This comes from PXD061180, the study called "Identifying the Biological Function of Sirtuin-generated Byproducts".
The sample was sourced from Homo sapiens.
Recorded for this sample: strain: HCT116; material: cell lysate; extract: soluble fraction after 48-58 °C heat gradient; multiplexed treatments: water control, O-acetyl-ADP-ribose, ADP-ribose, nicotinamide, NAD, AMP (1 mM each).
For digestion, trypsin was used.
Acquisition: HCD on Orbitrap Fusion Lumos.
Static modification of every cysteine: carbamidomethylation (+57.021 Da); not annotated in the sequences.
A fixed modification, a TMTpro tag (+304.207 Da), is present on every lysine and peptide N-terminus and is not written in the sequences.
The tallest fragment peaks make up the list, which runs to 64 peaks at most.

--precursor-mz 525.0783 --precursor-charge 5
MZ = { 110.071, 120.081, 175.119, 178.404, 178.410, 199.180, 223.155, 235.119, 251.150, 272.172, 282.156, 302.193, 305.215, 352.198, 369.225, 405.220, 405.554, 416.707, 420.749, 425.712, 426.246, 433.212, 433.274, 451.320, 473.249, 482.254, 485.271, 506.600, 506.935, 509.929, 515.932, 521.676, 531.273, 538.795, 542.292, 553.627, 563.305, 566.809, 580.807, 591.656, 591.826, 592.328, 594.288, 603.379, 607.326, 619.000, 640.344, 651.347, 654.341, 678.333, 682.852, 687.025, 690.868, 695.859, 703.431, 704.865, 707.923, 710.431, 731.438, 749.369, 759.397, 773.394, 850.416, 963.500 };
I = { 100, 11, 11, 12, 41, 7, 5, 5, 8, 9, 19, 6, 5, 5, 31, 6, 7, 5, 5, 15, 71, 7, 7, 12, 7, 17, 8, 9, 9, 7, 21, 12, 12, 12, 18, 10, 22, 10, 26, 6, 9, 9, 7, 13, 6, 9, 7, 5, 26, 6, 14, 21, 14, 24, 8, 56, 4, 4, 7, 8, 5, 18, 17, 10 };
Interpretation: CEDRPVVFTHLLTADHGPPR
Est. probability: 99%
Other possibilities: none in contention
Precursor mass error: +1.8 ppm; Explained intensity: 71%; From protein: UPF0598 protein C8orf82 (C8orf82, Q6P1X6); Protein's organism: Homo sapiens; Measured neutral mass: 2620.355 Da; Order not shown by the fragments: C1-E2, D3-R4, P5-V6
Ions assigned: immonium H (110.071), y4 (426.246), b9^2+ (704.865), y3 (369.225), b7^2+ (580.807), b8^2+ (654.341), b9-H2O^2+ (695.859), y5 (563.305), b15^3+ (687.025), b10^3+ (515.932), y5^2+ (282.156), b10^2+ (773.394), y8 (850.416), y9^2+ (482.254), y8^2+ (425.712), b6^2+ (531.273), prec-NH3^5+ (521.676), y10^2+ (538.795), immonium F (120.081), y1 (175.119), y9 (963.500), b11^3+ (553.627), y2 (272.172), y7 (749.369), int HL (251.150), b4^2+ (433.212), y9-H2O^2+ (473.249), y11^3+ isotope (405.554), b2 (594.288), y6 (678.333), y11^2+ (607.326), y11^3+ (405.220), y8-H2O^2+ (416.707), y3-NH3 (352.198), whole tag (305.215), int HL-CO (223.155)